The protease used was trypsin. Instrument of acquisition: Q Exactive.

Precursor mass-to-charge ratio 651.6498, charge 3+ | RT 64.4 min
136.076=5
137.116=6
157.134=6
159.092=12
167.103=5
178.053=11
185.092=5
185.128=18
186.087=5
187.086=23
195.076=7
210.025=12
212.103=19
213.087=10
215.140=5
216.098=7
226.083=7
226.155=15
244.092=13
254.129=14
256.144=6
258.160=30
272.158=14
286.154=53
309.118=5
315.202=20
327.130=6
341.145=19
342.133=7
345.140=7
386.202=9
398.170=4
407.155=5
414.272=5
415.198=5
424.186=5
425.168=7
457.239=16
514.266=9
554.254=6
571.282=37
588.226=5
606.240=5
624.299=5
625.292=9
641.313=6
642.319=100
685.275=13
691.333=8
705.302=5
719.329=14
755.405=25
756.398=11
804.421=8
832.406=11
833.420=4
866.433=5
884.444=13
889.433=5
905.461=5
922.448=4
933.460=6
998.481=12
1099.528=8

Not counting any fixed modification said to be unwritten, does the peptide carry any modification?
Yes; a heavy SILAC label on R17.

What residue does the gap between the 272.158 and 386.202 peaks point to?
Here the gap is 114.044, a match for asparagine (N) with its residue mass of 114.043.

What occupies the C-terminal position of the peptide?
It is arginine (R).

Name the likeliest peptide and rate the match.
VWLDPNETNEIANANSR(+10.01)
Posterior probability: 0.99
Competing matches: none close

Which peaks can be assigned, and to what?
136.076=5 [n/a]
137.116=6 [n/a]
157.134=6 [n/a]
159.092=12 [W immonium]
167.103=5 [n/a]
178.053=11 [n/a]
185.092=5 [y3-NH3++]
185.128=18 [y1]
186.087=5 [internal AN]
187.086=23 [n/a]
195.076=7 [n/a]
210.025=12 [n/a]
212.103=19 [internal PN]
213.087=10 [internal DP]
215.140=5 [n/a]
216.098=7 [internal TN]
226.083=7 [internal NE-H2O]
226.155=15 [n/a]
244.092=13 [internal NE]
254.129=14 [n/a]
256.144=6 [n/a]
258.160=30 [a2]
272.158=14 [y2]
286.154=53 [b2]
309.118=5 [n/a]
315.202=20 [n/a]
327.130=6 [internal DPN]
341.145=19 [internal PNE]
342.133=7 [n/a]
345.140=7 [internal NET]
386.202=9 [y3]
398.170=4 [n/a]
407.155=5 [n/a]
414.272=5 [n/a]
415.198=5 [internal WLD]
424.186=5 [n/a]
425.168=7 [n/a]
457.239=16 [y4]
514.266=9 [b4]
554.254=6 [y5-NH3]
571.282=37 [y5]
588.226=5 [n/a]
606.240=5 [n/a]
624.299=5 [n/a]
625.292=9 [y6-NH3]
641.313=6 [n/a]
642.319=100 [y6]
685.275=13 [internal PNETNE]
691.333=8 [n/a]
705.302=5 [n/a]
719.329=14 [n/a]
755.405=25 [y7]
756.398=11 [n/a]
804.421=8 [n/a]
832.406=11 [n/a]
833.420=4 [n/a]
866.433=5 [y8-H2O]
884.444=13 [y8]
889.433=5 [n/a]
905.461=5 [n/a]
922.448=4 [n/a]
933.460=6 [n/a]
998.481=12 [y9]
1099.528=8 [y10]

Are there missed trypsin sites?
None present.

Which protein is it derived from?
Large ribosomal subunit protein eL19 (RPL19, P84098), residues 22 to 38.

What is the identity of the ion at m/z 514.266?
m/z 514.266 = b4; the first 4 residues (VWLD), charge 1+.